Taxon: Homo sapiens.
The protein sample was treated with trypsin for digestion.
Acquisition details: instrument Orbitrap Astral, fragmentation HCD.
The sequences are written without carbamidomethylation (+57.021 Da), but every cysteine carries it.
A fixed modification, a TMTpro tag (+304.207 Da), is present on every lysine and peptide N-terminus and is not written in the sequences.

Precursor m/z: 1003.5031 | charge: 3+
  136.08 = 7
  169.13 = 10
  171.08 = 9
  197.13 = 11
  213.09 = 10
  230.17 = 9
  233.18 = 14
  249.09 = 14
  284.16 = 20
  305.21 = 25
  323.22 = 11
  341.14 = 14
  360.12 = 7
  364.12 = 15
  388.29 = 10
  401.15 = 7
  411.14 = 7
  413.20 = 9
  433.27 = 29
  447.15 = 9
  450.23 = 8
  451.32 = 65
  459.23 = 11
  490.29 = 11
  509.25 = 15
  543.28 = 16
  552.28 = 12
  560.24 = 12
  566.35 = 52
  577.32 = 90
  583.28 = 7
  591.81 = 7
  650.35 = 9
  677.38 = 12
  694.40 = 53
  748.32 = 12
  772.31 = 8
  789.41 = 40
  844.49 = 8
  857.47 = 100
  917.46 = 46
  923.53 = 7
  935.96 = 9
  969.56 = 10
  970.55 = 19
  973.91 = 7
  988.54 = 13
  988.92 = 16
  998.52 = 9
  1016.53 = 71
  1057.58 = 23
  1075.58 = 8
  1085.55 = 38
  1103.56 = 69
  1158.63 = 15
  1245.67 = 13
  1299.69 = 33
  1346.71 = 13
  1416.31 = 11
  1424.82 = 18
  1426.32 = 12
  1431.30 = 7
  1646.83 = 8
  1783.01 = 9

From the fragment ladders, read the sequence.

Precursor m/z 1003.5031 at 3+ works out to 3007.487 Da neutral mass.

From the C-terminus, the y series, with water plus one proton (19.018) as its origin:
y1 451.32: +432.30 = K(+304.21)
y2 566.35: +115.03 = D
y3 694.40: +128.05 = Q
y4 857.47: +163.07 = Y
y5 970.55: +113.08 = L/I
y6 1057.58: +87.03 = S
y7 1158.63: +101.05 = T
y8 1245.67: +87.04 = S
y9 1346.71: +101.04 = T
The whole peptide (MH+) lies 1661.78 above the last y ion, matching a stretch of undetermined residues

b series (read from the N-terminus; start 1.007, a proton):
b1 433.27: +432.26 = Q with the terminal +304.21
b2 490.29: +57.02 = G
b3 577.32: +87.03 = S
b5 789.41: +212.09 = a gap consistent with D + P
b6 917.46: +128.05 = Q
b7 1016.53: +99.07 = V
b8 1103.56: +87.03 = S
b10 1299.69: +196.13 = a gap consistent with P + V

The complement of y 1346.71 lies 363.10 from b 1299.69: a stretch of undetermined residues

Result: QGS[gap 212.09]QVS[gap 196.13][gap 363.10]TSTSLYQDK, incomplete where a mass is shown. Any L could be I.

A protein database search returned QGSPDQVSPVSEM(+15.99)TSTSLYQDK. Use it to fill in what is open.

- PD: calculated 212.080, observed 212.09
- PV: calculated 196.121, observed 196.13
- SEM(+15.99): calculated 363.110, observed 363.10
The whole peptide comes to 3007.494 Da, against 3007.487 measured.

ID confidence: 0.99
Annotated peaks: 857.47 -> y(4)+; 577.32 -> b(3)+; 1016.53 -> b(7)+; 1103.56 -> b(8)+; 451.32 -> y(1)+; 694.40 -> y(3)+; 566.35 -> y(2)+; 917.46 -> b(6)+; 789.41 -> b(5)+; 1085.55 -> b(8)-H2O+; 1299.69 -> b(10)+; 433.27 -> b(1)+; 305.21 -> whole tag; 1057.58 -> y(6)+; 284.16 -> int. VSP; 970.55 -> y(5)+; 1158.63 -> y(7)+; 364.12 -> int. SEM(+15.99); 249.09 -> int. M(+15.99)T; 341.14 -> int. PDQ; 1245.67 -> y(8)+; 1346.71 -> y(9)+; 988.54 -> a(7)+; 560.24 -> int. PVSEM(+15.99); 677.38 -> y(3)-NH3+; 197.13 -> int. PV; 490.29 -> b(2)+; 213.09 -> int. PD; 169.13 -> int. PV-CO; 998.52 -> b(7)-H2O+; 413.20 -> int. PVSE; 136.08 -> immonium Y